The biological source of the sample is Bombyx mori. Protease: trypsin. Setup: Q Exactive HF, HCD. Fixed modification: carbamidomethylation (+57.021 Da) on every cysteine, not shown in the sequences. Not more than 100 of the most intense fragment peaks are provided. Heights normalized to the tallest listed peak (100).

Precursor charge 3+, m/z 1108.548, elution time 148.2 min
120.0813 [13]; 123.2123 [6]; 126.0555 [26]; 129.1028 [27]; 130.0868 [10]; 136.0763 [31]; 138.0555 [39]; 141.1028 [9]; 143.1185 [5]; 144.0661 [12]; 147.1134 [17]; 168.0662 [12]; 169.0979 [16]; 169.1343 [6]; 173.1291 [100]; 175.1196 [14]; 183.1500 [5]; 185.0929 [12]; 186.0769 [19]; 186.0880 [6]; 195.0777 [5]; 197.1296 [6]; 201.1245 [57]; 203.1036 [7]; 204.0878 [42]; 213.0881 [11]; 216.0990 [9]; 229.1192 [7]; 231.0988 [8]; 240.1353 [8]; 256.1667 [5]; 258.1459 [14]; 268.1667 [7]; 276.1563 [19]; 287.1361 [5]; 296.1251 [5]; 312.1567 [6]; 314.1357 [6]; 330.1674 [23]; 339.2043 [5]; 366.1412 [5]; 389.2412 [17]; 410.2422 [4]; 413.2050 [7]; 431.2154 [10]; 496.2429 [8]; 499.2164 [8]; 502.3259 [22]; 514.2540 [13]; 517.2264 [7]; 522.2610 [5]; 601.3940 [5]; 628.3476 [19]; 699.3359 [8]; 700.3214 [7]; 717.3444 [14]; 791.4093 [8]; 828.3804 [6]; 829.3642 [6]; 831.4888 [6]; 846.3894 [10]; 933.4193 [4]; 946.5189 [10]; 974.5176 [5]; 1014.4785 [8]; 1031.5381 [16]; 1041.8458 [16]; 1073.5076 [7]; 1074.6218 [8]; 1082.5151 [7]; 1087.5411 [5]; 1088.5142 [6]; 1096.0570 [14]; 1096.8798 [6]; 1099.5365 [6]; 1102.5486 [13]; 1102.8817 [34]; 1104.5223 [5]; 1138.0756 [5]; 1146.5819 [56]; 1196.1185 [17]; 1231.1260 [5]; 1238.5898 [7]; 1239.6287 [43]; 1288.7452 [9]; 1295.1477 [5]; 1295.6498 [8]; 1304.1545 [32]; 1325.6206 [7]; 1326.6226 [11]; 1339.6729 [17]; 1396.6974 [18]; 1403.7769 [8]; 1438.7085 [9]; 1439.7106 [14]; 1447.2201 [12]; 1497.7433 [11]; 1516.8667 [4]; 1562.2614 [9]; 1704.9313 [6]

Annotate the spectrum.
147.1134 (y1+ +K), 276.1563 (y2+ +E), 389.2412 (y3+ +I), 502.3259 (y4+ +L), 601.3940 (y5+ +V), 831.4888 (y7+ +ET), 946.5189 (y8+ +D), 1288.7452 (y11+ +TLK), 1403.7769 (y12+ +D), 1516.8667 (y13+ +L), 1704.9313 (y15+ +ST), 974.5176 (y17++ +NE), 1031.5381 (y18++ +N), 1096.0570 (y19++ +E), 1146.5819 (y20++ +T), 1196.1185 (y21++ +V), 1239.6287 (y22++ +S), 1304.1545 (y23++ +E), 1339.6729 (y24++ +A), 1396.6974 (y25++ +N), 1447.2201 (y26++ +T), 1497.7433 (y27++ +T), 1562.2614 (y28++ +E), 1041.8458 (y28+++), 201.1245 (b2+ +TV), 330.1674 (b3+ +E), 431.2154 (b4+ +T), 717.3444 (b7+ +TNA), 846.3894 (b8+ +E), 933.4193 (b9+ +S), 129.1028 (y1-H2O+), 130.0868 (y1-NH3+), 258.1459 (y2-H2O+), 1087.5411 (y19-NH3++), 1138.0756 (y20-NH3++), 1231.1260 (y22-NH3++), 1295.1477 (y23-H2O++), 1295.6498 (y23-NH3++), 1438.7085 (y26-NH3++), 312.1567 (b3-H2O+), 413.2050 (b4-H2O+), 514.2540 (b5-H2O+), 699.3359 (b7-H2O+), 700.3214 (b7-NH3+), 828.3804 (b8-H2O+), 829.3642 (b8-NH3+), 1014.4785 (b10-H2O+), 173.1291 (a2+), 1102.5486 (prec-H2O+++), 1102.8817 (prec-NH3+++), 185.0929 (internal TT-H2O), 186.0880 (internal NA), 203.1036 (internal TT), 213.0881 (internal ET-H2O), 216.0990 (internal TN), 229.1192 (internal VE), 231.0988 (internal ET), 287.1361 (internal TNA)

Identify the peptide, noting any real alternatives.
TVETTNAESVTENNESTLDTLKDETVLIEK
Conf.: 0.99
Runners-up: none